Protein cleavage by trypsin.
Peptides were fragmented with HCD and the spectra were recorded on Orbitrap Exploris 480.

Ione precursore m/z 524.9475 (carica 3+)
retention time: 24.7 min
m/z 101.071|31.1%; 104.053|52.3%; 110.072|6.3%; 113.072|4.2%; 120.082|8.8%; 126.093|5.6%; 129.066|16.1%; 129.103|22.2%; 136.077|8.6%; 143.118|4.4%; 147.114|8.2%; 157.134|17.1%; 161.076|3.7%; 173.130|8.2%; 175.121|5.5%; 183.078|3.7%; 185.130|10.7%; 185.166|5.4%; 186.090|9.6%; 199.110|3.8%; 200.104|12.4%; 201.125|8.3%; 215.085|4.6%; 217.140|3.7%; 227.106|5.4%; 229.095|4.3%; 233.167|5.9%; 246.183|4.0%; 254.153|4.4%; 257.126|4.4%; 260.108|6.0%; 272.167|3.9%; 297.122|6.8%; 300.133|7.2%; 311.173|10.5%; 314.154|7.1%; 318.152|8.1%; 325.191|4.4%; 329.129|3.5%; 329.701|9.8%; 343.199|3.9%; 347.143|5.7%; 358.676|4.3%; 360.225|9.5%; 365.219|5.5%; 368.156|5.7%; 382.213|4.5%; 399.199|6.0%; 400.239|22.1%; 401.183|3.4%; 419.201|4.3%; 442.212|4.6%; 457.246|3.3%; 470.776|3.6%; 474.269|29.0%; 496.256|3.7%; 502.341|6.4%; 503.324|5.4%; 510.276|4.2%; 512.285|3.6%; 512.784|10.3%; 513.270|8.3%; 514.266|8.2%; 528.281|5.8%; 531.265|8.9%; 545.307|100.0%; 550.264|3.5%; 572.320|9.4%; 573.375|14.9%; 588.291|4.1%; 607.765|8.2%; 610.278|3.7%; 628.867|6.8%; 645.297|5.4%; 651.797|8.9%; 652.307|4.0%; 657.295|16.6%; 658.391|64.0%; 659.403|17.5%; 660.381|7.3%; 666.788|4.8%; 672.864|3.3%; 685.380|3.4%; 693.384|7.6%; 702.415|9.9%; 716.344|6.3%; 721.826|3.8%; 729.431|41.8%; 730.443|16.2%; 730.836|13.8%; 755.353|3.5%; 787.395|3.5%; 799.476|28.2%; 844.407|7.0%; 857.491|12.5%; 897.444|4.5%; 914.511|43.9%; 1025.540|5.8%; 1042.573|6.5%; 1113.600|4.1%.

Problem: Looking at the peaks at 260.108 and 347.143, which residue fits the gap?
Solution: Observed difference: 87.035. Matching residue: serine (S). Residue mass: 87.032.

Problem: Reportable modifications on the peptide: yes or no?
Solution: No, nothing to report.

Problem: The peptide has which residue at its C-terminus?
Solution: The residue is lysine (K).

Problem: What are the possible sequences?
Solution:
- GAMSLAQGGAALANNVK, probability 0.99

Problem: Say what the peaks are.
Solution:
  101.071 a2
  104.053 immonium M
  129.066 b2
  129.103 y1-H2O
  147.114 y1
  157.134 LA-CO internal
  173.130 SL-CO internal
  185.130 LA internal
  186.090 QG internal
  200.104 AQ internal
  201.125 SL internal
  229.095 NN internal
  246.183 y2
  257.126 AQG internal
  260.108 b3
  300.133 ANN internal
  329.129 b4-H2O
  329.701 y6++
  343.199 y3-NH3
  347.143 b4
  360.225 y3
  365.219 y7++
  399.199 ANNV internal
  442.212 b5-H2O
  457.246 y4-NH3
  474.269 y4
  513.270 y11-NH3++
  528.281 y5-NH3
  531.265 b6
  545.307 y5
  658.391 y6
  716.344 b8
  729.431 y7
  755.353 b9-H2O
  844.407 b10
  857.491 y9
  914.511 y10
  1025.540 y11-NH3
  1042.573 y11
  1113.600 y12

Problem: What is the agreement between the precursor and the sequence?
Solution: m/z calculated: 524.9436. Resulting error: +7.4 ppm.

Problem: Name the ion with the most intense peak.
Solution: The peak at m/z 545.307 belongs to y5, i.e. the last 5 residues (ANNVK), charge 1+.